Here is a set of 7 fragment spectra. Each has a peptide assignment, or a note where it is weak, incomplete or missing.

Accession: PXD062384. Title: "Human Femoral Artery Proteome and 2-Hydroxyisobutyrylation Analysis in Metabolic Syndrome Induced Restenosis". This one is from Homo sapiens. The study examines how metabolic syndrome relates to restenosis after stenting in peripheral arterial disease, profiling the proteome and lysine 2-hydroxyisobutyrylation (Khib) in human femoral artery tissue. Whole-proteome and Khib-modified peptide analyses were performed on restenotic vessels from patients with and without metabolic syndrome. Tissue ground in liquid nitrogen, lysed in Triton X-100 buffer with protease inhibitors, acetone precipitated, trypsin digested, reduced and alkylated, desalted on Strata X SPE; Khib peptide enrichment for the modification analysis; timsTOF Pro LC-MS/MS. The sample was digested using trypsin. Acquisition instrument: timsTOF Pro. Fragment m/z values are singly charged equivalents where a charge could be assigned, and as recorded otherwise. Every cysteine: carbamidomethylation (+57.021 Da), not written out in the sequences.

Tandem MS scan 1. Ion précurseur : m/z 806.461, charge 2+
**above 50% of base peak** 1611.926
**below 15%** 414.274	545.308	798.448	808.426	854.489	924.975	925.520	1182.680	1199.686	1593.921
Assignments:
545.308  y5
798.448  b9
854.489  y8-NH3
925.520  y9-NH3
1182.680  y12-NH3
1199.686  y12
1611.926  p
Leading candidate: LLADSAVAGLRPVSSR
Posterior probability: 0.60
Measured neutral mass: 1610.907 Da

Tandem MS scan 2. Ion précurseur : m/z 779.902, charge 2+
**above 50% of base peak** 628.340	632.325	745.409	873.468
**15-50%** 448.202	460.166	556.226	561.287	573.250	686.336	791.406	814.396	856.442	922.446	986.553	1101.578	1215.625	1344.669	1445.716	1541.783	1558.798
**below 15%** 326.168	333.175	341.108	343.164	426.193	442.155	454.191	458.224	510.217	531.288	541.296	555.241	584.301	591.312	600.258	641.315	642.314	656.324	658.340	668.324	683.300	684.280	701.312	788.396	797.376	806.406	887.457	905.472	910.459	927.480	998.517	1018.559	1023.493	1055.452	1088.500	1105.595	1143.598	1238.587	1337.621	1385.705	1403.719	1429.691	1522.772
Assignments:
326.168  b3-H2O
333.175  y3
343.164  internal NDI
448.202  y4
458.224  b4
460.166  internal TEND
555.241  b5-H2O
556.226  b5-NH3
561.287  y5
573.250  b5
632.325  y6
658.340  a6
668.324  b6-H2O
686.336  b6
745.409  y7
797.376  b7-NH3
814.396  b7
856.442  y8-NH3
873.468  y8
910.459  b8-NH3
927.480  b8
986.553  y9
998.517  b9
1101.578  y10
1215.625  y11
1344.669  y12
1445.716  y13
1558.798  p
Leading candidate: ITENDIQIALDDAK
Posterior probability: 0.99
Bonds covered: 11 of 13 | Measured neutral mass: 1557.789 Da

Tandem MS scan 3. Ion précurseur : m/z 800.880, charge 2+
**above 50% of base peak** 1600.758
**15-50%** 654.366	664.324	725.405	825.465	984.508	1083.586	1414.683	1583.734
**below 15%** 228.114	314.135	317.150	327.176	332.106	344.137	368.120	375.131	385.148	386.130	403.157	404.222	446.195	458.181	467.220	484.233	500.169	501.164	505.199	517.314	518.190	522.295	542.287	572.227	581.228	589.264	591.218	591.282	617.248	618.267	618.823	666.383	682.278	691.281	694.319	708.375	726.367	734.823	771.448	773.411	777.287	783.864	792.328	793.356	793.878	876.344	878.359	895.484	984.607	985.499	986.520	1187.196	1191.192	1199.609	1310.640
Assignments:
332.106  internal SED
375.131  internal DVC
385.148  b3-H2O
403.157  b3
404.222  y3
484.233  y8-NH3++
500.169  b4-H2O
517.314  y4
518.190  b4
542.287  y9++
589.264  a5
591.282  y10-NH3++
617.248  b5
654.366  y5
664.324  y11++
708.375  y6-NH3
725.405  y6
777.287  b6
876.344  b7
984.508  y8
1083.586  y9
1310.640  y11-NH3
1414.683  y12
1600.758  p
Leading candidate: WSEDVCVAHLTQR
Posterior probability: 0.99
Bonds covered: 10 of 12 | Measured neutral mass: 1599.745 Da

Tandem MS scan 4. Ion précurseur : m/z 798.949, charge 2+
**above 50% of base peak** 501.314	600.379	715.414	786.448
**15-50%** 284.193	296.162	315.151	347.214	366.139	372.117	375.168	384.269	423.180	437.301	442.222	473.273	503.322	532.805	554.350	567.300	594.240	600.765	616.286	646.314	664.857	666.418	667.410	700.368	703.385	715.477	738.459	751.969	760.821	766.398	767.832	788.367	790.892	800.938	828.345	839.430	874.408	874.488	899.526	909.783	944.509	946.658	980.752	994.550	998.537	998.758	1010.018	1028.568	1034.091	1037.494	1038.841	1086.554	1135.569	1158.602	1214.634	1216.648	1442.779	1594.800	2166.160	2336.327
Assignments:
284.193  internal GIL
501.314  y5
600.379  y6
715.414  y7
786.448  y8
899.526  y9
1028.568  y10
1214.634  y12
Leading candidate: VGILGEELADVGGVLR
Posterior probability: 0.90
Bonds covered: 7 of 15 | Measured neutral mass: 1595.883 Da

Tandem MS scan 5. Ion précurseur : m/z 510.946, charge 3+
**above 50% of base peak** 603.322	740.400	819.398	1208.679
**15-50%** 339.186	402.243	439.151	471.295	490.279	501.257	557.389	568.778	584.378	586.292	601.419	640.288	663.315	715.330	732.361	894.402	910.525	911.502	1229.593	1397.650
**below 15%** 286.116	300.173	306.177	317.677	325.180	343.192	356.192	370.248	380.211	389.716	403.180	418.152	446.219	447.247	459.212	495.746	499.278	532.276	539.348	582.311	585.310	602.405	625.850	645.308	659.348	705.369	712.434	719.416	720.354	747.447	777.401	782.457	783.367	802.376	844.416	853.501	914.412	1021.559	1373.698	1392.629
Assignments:
370.248  b3
402.243  y3
471.295  b4
584.378  b5
585.310  y5-H2O
586.292  y5-NH3
603.322  y5
712.434  b6
715.330  y6-NH3
732.361  y6
802.376  y7-NH3
819.398  y7
Leading candidate: KLQTLQSENSNLR
Posterior probability: 0.99
Bonds covered: 7 of 12 | Measured neutral mass: 1529.816 Da

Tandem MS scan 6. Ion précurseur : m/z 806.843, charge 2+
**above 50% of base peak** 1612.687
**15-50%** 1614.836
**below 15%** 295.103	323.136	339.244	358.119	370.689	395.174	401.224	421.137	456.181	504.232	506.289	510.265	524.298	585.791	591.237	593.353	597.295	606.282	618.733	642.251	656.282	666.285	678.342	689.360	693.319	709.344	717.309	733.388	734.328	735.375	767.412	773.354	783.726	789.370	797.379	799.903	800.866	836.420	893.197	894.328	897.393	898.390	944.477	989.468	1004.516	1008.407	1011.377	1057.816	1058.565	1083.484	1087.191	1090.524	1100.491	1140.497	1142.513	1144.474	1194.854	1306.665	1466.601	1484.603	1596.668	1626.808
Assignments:
456.181  b4-NH3
717.309  y6-NH3
734.328  y6
897.393  y7
898.390  y7 isotope
1008.407  b8
1083.484  y8
1140.497  y9
1466.601  y12-H2O
1484.603  y12
1612.687  p
Leading candidate: KNDDGWYEGVCNR
Posterior probability: 0.90
Bonds covered: 6 of 12 | Measured neutral mass: 1611.671 Da

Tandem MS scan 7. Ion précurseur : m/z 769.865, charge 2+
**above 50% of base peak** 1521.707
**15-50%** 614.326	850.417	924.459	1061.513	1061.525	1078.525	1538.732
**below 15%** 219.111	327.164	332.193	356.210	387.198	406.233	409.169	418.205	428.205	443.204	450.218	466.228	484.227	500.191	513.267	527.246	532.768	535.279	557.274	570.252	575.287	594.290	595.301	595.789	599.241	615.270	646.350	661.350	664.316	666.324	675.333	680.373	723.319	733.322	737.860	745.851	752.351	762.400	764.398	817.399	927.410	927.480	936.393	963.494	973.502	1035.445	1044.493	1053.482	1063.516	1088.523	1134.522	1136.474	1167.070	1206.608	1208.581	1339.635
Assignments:
387.198  y3
595.789  y9-H2O++
614.326  y5
615.270  b5
924.459  y7
1035.445  b8-H2O
1044.493  y8-NH3
1061.513  y8
1134.522  b9-H2O
1208.581  y9
1339.635  y10
Leading candidate: QAMFHYFQVPDR
Posterior probability: 0.99
Bonds covered: 6 of 11 | Measured neutral mass: 1537.715 Da